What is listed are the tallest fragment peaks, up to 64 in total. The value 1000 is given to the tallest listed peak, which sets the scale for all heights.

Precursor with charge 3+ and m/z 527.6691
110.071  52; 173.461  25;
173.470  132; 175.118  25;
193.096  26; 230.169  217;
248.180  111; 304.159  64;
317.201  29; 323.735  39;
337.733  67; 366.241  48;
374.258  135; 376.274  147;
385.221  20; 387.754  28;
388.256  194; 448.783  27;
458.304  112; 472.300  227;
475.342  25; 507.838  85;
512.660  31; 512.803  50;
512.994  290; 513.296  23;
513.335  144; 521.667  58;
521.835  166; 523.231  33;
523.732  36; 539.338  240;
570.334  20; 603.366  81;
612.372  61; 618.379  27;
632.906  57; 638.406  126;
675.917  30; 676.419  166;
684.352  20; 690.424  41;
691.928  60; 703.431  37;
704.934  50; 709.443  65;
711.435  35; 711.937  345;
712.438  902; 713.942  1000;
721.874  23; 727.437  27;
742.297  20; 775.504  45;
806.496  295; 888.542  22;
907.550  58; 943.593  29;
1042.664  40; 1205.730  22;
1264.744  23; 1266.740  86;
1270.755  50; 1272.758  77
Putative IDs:
1. (tmt)-SK(tmt)TPAVYK(tmt) [firm]
Modifications: a TMT 6/10/11-plex tag on the N-terminus, a TMT 6/10/11-plex tag on K2 and a TMT 6/10/11-plex tag on K8
Chemical formula: C65[13C]12H128N13[15N]3O18
Theoretical neutral mass: 1579.9906 Da
Mass error: -3.2 ppm
Explained intensity: 32%
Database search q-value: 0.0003
Neutral mass: 1579.985 Da
Order not shown by the fragments: none
Matched peaks:
110.071  52 "?"; 173.461  25 "?";
173.470  132 "?"; 175.118  25 "?";
193.096  26 "?"; 230.169  217 "cleaved tag";
248.180  111 "?"; 304.159  64 "?";
317.201  29 "b(1)"; 323.735  39 "?";
337.733  67 "b(2) 2+"; 366.241  48 "?";
374.258  135 "?"; 376.274  147 "y(1)";
385.221  20 "?"; 387.754  28 "?";
388.256  194 "b(3) 2+"; 448.783  27 "?";
458.304  112 "?"; 472.300  227 "b(5) 2+";
475.342  25 "?"; 507.838  85 "?";
512.660  31 "?"; 512.803  50 "?";
512.994  290 "?"; 513.296  23 "?";
513.335  144 "?"; 521.667  58 "precursor-H2O 3+";
521.835  166 "b(6) 2+"; 523.231  33 "?";
523.732  36 "?"; 539.338  240 "y(2)";
570.334  20 "?"; 603.366  81 "b(7) 2+";
612.372  61 "?"; 618.379  27 "?";
632.906  57 "y(7) 2+"; 638.406  126 "y(3)";
675.917  30 "?"; 676.419  166 "?";
684.352  20 "?"; 690.424  41 "?";
691.928  60 "?"; 703.431  37 "?";
704.934  50 "?"; 709.443  65 "y(4)";
711.435  35 "?"; 711.937  345 "?";
712.438  902 "?"; 713.942  1000 "?";
721.874  23 "?"; 727.437  27 "?";
742.297  20 "?"; 775.504  45 "b(3)";
806.496  295 "y(5)"; 888.542  22 "?";
907.550  58 "y(6)"; 943.593  29 "b(5)";
1042.664  40 "b(6)"; 1205.730  22 "b(7)";
1264.744  23 "?"; 1266.740  86 "?";
1270.755  50 "?"; 1272.758  77 "?"

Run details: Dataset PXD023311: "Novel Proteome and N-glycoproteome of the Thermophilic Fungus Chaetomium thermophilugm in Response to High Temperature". The material is from Thermochaetoides thermophila. The sample: strain: CGMCC 3.17990; material: mycelium; medium: CCM medium; time: 3 days growth; temperature: 30, 50 and 55 °C mixed in one TMT set; fraction: 8. Proteolytic enzyme: trypsin. The measurements used Q Exactive Plus as the mass spectrometer and HCD for fragmentation.